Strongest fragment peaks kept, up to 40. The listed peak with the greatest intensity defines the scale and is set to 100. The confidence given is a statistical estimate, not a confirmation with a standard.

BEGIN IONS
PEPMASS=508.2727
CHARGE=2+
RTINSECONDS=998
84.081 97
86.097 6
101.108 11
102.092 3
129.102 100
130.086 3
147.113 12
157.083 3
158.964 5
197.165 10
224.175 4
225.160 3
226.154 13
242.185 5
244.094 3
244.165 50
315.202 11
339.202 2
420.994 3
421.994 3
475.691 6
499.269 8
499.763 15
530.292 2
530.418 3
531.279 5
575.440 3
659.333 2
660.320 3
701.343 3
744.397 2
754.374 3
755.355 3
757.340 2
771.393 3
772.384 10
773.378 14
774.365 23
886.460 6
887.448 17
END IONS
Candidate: KLNESQ(+0.98)APK [0.85]; alternatively KLN(+0.98)ESQAPK [0.10]
Molecular formula: C43H74N12O16
Calculated monoisotopic mass: 1014.5346 Da
Share of listed intensity explained: 85%
Backbone bonds with an ion: 7 of 8
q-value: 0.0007
Source protein: Immunoglobulin G-binding protein A (spa, P38507)
Measured neutral mass: 1014.531 Da
Peak identities (top candidate): 84.081 = imm. K-NH3, 86.097 = imm. L/I, 101.108 = a1, 129.102 = y1-H2O, 130.086 = y1-NH3, 147.113 = y1, 224.175 = b2-H2O, 225.160 = b2-NH3, 226.154 = y2-H2O, 242.185 = b2, 244.094 = int(NE), 244.165 = y2, 315.202 = y3, 339.202 = b3-NH3, 499.269 = prec-H2O^2+, 499.763 = prec-NH3^2+, 531.279 = y5, 660.320 = y6, 701.343 = b6, 754.374 = b7-H2O, 755.355 = b7-NH3, 757.340 = y7-NH3, 772.384 = b7, 774.365 = y7, 887.448 = y8

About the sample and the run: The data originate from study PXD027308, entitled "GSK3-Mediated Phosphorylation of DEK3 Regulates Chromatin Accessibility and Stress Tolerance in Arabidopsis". Origin (species): Arabidopsis thaliana. Experimental condition: material: seedling nuclei; time: 10 days old; genotype: DEK3 T313D-GFP (phospho-mimic); treatment: GFP immunoprecipitation; extract: anti-GFP pull-down of cross-linked nuclear extract. Digest: trypsin. Precursors were fragmented using HCD; instrument: Q Exactive.